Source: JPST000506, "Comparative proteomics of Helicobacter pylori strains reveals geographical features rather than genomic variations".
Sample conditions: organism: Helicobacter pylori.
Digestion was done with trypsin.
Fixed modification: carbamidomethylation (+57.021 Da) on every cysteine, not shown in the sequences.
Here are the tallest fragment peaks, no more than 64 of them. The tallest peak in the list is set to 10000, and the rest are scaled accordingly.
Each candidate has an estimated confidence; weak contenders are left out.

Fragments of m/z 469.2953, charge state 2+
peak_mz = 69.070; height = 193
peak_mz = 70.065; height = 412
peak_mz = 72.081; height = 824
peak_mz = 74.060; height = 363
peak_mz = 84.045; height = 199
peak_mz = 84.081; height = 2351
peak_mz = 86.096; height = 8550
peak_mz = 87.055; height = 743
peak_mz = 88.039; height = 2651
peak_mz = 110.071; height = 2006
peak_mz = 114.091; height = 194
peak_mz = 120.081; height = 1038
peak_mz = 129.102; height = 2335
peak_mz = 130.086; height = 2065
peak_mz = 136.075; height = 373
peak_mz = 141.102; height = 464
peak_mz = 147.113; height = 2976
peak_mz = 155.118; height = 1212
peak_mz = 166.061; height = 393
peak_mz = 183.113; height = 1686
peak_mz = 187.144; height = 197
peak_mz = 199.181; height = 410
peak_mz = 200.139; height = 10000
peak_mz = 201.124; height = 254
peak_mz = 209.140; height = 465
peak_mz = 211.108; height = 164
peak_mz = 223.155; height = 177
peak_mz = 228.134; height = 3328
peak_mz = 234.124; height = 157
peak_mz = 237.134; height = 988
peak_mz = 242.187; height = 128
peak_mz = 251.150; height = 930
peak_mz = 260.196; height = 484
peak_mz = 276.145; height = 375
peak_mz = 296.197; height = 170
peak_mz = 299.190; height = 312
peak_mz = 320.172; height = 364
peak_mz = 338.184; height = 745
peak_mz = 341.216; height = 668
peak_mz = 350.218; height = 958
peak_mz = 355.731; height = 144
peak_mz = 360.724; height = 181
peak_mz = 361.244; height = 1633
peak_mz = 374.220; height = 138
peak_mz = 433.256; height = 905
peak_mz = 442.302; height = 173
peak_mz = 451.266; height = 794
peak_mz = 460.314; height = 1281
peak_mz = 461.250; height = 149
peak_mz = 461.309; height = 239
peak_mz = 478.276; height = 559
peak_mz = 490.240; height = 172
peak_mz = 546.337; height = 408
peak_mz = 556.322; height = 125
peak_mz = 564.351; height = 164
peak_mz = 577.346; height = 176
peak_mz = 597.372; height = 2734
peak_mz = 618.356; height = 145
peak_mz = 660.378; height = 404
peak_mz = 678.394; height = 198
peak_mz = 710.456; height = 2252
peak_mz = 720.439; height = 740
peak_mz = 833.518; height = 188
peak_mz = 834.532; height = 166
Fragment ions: 147.113 [y1 +K], 260.196 [y2 +I], 361.244 [y3 +T], 460.314 [y4 +V], 597.372 [y5 +H], 299.190 [y5++], 710.456 [y6 +I], 355.731 [y6++], 228.134 [b2 +NL], 341.216 [b3 +I], 478.276 [b4 +H], 577.346 [b5 +V], 678.394 [b6 +T], 129.102 [y1-H2O], 130.086 [y1-NH3], 242.187 [y2-H2O], 442.302 [y4-H2O], 211.108 [b2-NH3], 461.250 [b4-NH3], 660.378 [b6-H2O], 87.055 [a1], 200.139 [a2], 183.113 [internal-VT-H2O], 201.124 [internal-VT], 209.140 [internal-HV-CO], 223.155 [internal-IH-CO], 237.134 [internal-HV], 251.150 [internal-IH], 320.172 [internal-HVT-H2O], 338.184 [internal-HVT], 350.218 [internal-IHV], 451.266 [internal-IHVT], 72.081 [immonium V], 74.060 [immonium T], 84.081 [immonium K-NH3], 86.096 [immonium L/I], 110.071 [immonium H]
Suggested sequence: NLIHVTIK (99%)
Mass error: +0.4 ppm
From protein: Small ribosomal subunit protein uS5 (rpsE, P66572)
Precursor neutral mass: 936.576 Da